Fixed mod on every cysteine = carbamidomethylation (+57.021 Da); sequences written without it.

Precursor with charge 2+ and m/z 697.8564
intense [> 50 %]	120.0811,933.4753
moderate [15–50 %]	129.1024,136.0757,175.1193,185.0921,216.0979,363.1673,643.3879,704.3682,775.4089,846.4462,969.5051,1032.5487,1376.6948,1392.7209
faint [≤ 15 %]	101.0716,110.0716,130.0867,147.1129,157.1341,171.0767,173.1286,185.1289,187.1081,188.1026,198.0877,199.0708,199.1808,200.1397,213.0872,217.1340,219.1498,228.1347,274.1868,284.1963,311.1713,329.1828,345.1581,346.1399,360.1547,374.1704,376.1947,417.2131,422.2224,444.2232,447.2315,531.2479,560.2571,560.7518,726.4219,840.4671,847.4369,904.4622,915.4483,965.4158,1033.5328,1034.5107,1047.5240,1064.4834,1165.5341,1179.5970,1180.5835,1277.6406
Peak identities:
175.12: y1 +R
376.19: y4 +SGG
447.23: y5 +A
704.37: y8 +GSI
775.41: y9 +A
846.45: y10 +A
933.48: y11 +S
1032.55: y12 +V
216.10: b2 +QS
363.17: b3 +F
198.09: b2-H2O
199.07: b2-NH3
345.16: b3-H2O
346.14: b3-NH3
444.22: b4-H2O
101.07: a1
188.10: a2
157.13: internal IA-CO
185.13: internal IA
187.11: internal VS
329.18: internal VSAA
120.08: imm(F)
Candidates:
- QSFVSAAGSIASGGR (0.99)
Chemical formula: C58H95N19O21
Calculated monoisotopic mass: 1393.6950 Da
Order taken from the database: Q1-S2, G8-I10, S12-G14

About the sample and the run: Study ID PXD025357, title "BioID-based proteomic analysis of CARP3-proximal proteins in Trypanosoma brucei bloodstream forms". The sample analysed here came from Trypanosoma brucei. Sample details: material: cells; time: bloodstream form. Protease for the digest: trypsin. Data were collected on Q Exactive. Fragments with a clear isotope pattern were recalculated as singly charged ions.